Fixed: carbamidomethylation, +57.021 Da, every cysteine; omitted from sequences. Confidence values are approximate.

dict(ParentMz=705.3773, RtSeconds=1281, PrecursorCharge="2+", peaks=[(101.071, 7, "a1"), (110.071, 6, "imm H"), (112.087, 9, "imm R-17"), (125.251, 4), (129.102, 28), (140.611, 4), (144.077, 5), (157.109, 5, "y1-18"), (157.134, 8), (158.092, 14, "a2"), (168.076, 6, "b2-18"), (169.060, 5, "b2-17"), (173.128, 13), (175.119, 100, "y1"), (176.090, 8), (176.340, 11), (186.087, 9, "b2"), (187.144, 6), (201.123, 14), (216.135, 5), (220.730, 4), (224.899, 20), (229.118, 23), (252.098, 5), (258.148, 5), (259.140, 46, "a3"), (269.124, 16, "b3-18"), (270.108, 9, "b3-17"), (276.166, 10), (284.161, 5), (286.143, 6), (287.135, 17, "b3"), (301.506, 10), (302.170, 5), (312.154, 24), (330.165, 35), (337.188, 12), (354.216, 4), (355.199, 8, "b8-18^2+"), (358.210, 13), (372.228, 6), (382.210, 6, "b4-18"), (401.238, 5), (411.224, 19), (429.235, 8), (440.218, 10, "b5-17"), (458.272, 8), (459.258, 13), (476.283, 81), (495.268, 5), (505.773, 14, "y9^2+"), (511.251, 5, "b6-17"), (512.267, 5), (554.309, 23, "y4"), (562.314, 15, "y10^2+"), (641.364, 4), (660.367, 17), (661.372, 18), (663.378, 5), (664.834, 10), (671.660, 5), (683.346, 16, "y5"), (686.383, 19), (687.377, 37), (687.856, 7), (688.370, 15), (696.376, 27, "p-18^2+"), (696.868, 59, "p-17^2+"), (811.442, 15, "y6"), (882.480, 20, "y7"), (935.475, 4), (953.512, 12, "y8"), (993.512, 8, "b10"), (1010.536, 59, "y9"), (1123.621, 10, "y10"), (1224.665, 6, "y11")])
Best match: QGTIGAAKEHLER
Posterior probability: 99%
Mods: none
Formula: C59H100N20O20
Bond coverage: 10 of 12
Residues whose order the peaks leave open: Q1-G2, L11-E12

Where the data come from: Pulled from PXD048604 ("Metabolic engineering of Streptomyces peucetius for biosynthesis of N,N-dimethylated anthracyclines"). The sample comes from Streptomyces peucetius subsp. caesius. Proteolysis: trypsin. Precursors were fragmented using HCD; instrument: Q Exactive HF.